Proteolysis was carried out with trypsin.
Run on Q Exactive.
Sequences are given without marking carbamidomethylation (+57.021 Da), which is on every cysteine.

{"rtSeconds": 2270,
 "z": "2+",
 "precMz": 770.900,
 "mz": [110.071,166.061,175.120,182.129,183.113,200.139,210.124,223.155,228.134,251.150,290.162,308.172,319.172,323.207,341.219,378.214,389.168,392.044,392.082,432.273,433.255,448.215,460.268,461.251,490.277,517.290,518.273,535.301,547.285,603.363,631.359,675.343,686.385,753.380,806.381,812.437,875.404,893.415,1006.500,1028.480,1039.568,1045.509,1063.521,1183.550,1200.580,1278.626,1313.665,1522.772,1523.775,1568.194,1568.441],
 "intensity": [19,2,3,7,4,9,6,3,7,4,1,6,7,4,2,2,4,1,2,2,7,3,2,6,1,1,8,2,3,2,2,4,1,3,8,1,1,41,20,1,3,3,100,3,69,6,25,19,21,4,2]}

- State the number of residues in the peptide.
  It contains 14 residues.

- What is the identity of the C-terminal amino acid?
  Arginine, symbol R.

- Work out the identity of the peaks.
  175.120 y1, 319.172 y3, 448.215 y4, 547.285 y5, 675.343 y6, 806.381 y7, 893.415 y8, 1006.500 y9, 1063.521 y10, 1200.580 y11, 1313.665 y12, 228.134 b2, 341.219 b3, 535.301 b5, 875.404 y8-H2O, 1045.509 y10-H2O, 1183.550 y11-NH3, 210.124 b2-H2O, 323.207 b3-H2O, 460.268 b4-H2O, 461.251 b4-NH3, 517.290 b5-H2O, 518.273 b5-NH3, 631.359 b6-NH3, 200.139 a2, 223.155 internal LH-CO, 251.150 internal LH, 308.172 internal LHG, 110.071 immonium H

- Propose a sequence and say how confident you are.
  QVLHGISMQVESGR, probability 99%

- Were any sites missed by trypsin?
  No.